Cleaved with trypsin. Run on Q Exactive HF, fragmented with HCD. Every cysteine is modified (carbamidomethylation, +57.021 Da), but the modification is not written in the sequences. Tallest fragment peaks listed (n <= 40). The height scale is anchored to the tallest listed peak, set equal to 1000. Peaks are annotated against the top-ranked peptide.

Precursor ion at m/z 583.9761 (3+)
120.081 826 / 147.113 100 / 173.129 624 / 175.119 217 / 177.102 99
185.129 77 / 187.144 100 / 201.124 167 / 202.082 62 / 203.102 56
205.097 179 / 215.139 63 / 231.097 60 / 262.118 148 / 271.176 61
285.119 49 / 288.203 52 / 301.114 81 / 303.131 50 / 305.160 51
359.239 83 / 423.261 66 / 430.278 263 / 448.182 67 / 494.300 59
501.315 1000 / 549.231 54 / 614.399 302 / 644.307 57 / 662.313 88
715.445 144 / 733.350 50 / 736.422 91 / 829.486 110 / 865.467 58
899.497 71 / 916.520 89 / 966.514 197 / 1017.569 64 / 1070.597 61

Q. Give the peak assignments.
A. 175.119 -> y(1), 288.203 -> y(2), 359.239 -> y(3), 430.278 -> y(4), 501.315 -> y(5), 614.399 -> y(6), 715.445 -> y(7), 829.486 -> y(8), 916.520 -> y(9), 1017.569 -> y(10), 205.097 -> b(2), 262.118 -> b(3), 448.182 -> b(5), 549.231 -> b(6), 662.313 -> b(7), 733.350 -> b(8), 271.176 -> y(2)-NH3, 899.497 -> y(9)-NH3, 1070.597 -> y(11)-H2O, 644.307 -> b(7)-H2O, 177.102 -> a(2), 185.129 -> int. LA, 187.144 -> int. TL-CO, 202.082 -> int. SN, 215.139 -> int. TL, 285.119 -> int. TSN-H2O, 301.114 -> int. GGAD, 303.131 -> int. TSN, 120.081 -> imm(F)

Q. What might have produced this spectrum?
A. FGGADTLATSNTIAAAIR, 99%

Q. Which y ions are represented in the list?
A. y1, y2, y3, y4, y5, y6, y7, y8, y9 and y10.